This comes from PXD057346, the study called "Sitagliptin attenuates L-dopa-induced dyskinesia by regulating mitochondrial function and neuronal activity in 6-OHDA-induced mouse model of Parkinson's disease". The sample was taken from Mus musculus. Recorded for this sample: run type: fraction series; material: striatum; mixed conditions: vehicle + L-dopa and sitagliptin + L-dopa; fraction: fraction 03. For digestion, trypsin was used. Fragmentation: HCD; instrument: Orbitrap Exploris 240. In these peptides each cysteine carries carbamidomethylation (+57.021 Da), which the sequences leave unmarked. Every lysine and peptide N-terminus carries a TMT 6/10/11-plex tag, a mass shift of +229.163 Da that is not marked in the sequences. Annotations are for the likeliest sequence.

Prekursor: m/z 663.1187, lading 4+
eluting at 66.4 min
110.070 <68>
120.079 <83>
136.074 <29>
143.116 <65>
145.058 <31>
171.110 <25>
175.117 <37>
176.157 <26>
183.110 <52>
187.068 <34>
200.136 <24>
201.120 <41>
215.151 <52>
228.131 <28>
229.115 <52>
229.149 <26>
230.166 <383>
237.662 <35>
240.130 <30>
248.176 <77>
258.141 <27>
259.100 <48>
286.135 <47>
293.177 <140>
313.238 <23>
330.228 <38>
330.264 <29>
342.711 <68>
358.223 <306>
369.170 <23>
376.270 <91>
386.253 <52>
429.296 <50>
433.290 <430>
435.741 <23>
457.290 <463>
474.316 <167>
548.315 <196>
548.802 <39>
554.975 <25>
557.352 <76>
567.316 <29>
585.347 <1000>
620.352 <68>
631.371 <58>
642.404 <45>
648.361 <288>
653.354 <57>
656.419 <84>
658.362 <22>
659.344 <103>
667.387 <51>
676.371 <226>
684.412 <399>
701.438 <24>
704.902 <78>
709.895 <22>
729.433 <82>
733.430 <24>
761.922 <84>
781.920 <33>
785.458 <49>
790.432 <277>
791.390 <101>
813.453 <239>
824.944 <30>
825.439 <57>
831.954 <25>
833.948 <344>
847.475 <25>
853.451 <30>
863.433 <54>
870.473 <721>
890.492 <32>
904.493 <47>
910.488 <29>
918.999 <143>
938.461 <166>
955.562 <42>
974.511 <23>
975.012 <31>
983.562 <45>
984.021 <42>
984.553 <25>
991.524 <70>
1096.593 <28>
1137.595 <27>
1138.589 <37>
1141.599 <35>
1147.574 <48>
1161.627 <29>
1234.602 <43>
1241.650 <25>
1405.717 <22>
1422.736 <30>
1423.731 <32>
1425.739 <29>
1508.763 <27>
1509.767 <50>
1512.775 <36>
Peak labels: 376.270 is y1; 433.290 is y2; 548.315 is y3; 676.371 is y4; 791.390 is y5; 938.461 is y6; 648.361 is y7++; 704.902 is y8++; 761.922 is y9++; 790.432 is y10++; 833.948 is y11++; 890.492 is y12++; 918.999 is y13++; 358.223 is b1; 457.290 is b2; 585.347 is b3; 684.412 is b4; 813.453 is b5; 870.473 is b6; 983.562 is b7; 1241.650 is b10; 1137.595 is b17++; 658.362 is y4-H2O; 659.344 is y4-NH3; 781.920 is y10-NH3++; 824.944 is y11-H2O++; 825.439 is y11-NH3++; 910.488 is y13-NH3++; 974.511 is y14-H2O++; 975.012 is y14-NH3++; 667.387 is b4-NH3; 853.451 is b6-NH3; 330.228 is a1; 429.296 is a2; 557.352 is a3; 656.419 is a4; 785.458 is a5; 955.562 is a7; 143.116 is int(GL-CO); 145.058 is int(SG); 171.110 is int(GL); 183.110 is int(LS-H2O); 187.068 is int(EG); 200.136 is int(VQ-CO); 201.120 is int(LS); 228.131 is int(VQ); 229.115 is int(VE); 240.130 is int(GLS-H2O); 258.141 is int(GLS); 259.100 is int(SGN); 286.135 is int(VEG); 620.352 is int(KFD); 642.404 is int(GNIK); 733.430 is int(IKFD); 120.079 is F immonium; 230.166 is whole tag
Peptide candidates:
1. QVQVEGLSGNIKFDQN(deam)GK [confident]
Modified residues: deamidation on N16
Backbone bonds with an ion: 17 of 17
From protein: Glutamate receptor 2 (Gria2, P23819)
Position in protein: 350-367
Neutral mass: 2648.446 Da